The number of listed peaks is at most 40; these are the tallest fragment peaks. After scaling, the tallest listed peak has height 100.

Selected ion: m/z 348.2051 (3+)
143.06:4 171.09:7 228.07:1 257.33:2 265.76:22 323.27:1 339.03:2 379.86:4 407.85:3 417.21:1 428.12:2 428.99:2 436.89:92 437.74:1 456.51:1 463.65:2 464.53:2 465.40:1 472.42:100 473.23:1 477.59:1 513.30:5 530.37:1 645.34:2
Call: VANIDINRK (0.99)
Mods: none
Elemental formula: C44H79N15O14
Calculated monoisotopic mass: 1041.5931 Da
Precursor error: +0.4 ppm
Share of listed intensity explained: 88%
Bond coverage: 5 of 8
Residues whose order the peaks leave open: I6-K9
Matched peaks:
143.06 4 n/a
171.09 7 b2
228.07 1 n/a
257.33 2 n/a
265.76 22 y4++
323.27 1 n/a
339.03 2 n/a
379.86 4 y6++
407.85 3 n/a
417.21 1 n/a
428.12 2 n/a
428.99 2 n/a
436.89 92 y7++
437.74 1 n/a
456.51 1 n/a
463.65 2 n/a
464.53 2 n/a
465.40 1 n/a
472.42 100 y8++
473.23 1 n/a
477.59 1 n/a
513.30 5 n/a
530.37 1 y4
645.34 2 y5

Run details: The proteins underwent trypsin digestion. Tandem mass spectra were obtained on LTQ Orbitrap Velos by means of CID fragmentation. Low-resolution MS/MS; allow 0.5 m/z on fragment masses.